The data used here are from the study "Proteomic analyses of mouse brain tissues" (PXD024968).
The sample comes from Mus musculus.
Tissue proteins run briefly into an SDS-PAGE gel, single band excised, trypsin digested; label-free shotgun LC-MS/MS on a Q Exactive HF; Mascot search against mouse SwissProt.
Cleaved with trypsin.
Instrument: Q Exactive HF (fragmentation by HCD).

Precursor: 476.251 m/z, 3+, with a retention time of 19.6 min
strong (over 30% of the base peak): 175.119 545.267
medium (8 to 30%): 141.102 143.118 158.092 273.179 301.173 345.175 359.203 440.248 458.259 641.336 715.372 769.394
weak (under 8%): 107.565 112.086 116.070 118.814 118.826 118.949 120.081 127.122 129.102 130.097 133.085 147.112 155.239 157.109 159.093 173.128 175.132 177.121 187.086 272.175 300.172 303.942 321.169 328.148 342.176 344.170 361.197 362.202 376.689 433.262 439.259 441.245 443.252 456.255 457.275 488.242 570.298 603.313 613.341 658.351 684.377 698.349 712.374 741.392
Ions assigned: y1 +R 175.12 | y3 +PS 359.20 | y4 +E 488.24 | y5 +G 545.27 | y6 +I 658.35 | y7 +G 715.37 | b4 456.26 | b5 +N 570.30 | b6 +A 641.34 | b6++ 321.17 | b7 +A 712.37 | b8 +G 769.39 | y1-H2O 157.11 | y1-NH3 158.09 | y3-NH3 342.18 | y7-NH3 698.35 | b2-NH3++ 120.08 | b8-NH3++ 376.69 | a6 613.34 | a7 684.38 | R-NH3 immonium 112.09 | y1-NH3 iso1 159.09
Top hit: VRAENAAGIGEPSR
Probability correct: 0.99
Alternatives: n/a
Backbone bonds with an ion: 9 of 13 | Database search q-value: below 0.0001 | Protein's organism: Mus musculus